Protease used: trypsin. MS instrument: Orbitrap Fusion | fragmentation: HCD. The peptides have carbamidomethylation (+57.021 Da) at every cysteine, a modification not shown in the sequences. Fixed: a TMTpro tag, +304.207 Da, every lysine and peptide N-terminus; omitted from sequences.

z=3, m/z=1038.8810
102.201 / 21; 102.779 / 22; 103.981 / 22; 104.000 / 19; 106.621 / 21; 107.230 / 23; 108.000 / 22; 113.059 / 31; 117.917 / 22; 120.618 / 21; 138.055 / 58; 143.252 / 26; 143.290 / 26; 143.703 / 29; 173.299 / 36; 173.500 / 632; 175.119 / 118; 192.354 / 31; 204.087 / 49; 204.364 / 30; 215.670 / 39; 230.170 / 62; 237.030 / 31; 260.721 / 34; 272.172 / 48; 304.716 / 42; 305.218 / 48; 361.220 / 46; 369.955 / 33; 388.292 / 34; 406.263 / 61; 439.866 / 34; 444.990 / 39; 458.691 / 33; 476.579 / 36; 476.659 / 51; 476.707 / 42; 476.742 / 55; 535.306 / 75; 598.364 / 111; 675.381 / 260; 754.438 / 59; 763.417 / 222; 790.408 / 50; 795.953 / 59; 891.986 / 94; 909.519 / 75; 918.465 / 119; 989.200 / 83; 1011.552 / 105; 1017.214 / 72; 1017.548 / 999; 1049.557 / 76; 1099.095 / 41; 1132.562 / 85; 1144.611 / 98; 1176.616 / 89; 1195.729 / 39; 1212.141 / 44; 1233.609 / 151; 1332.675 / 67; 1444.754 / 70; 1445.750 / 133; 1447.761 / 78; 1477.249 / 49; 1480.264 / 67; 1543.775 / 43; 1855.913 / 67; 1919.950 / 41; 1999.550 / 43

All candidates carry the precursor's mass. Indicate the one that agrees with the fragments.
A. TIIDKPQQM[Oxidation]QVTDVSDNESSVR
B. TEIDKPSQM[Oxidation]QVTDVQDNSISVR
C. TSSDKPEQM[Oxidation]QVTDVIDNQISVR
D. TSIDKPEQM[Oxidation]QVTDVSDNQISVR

Which one? B, TEIDKPSQM[Oxidation]QVTDVQDNSISVR.

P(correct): 99%
Explained peaks: 175.119 y1; 305.218 cleaved tag; 361.220 y3; 406.263 b1; 535.306 b2; 598.364 b5^2; 675.381 y6; 754.438 b8^2; 763.417 b4; 790.408 y7; 891.986 b10^2; 918.465 y8; 1017.548 p-64^3; 1049.557 b13^2; 1099.095 b14^2; 1132.562 y10; 1144.611 y18-64^2; 1176.616 y18^2; 1195.729 b5; 1233.609 y11; 1332.675 y12; 1543.775 y14-64; 1855.913 y17-64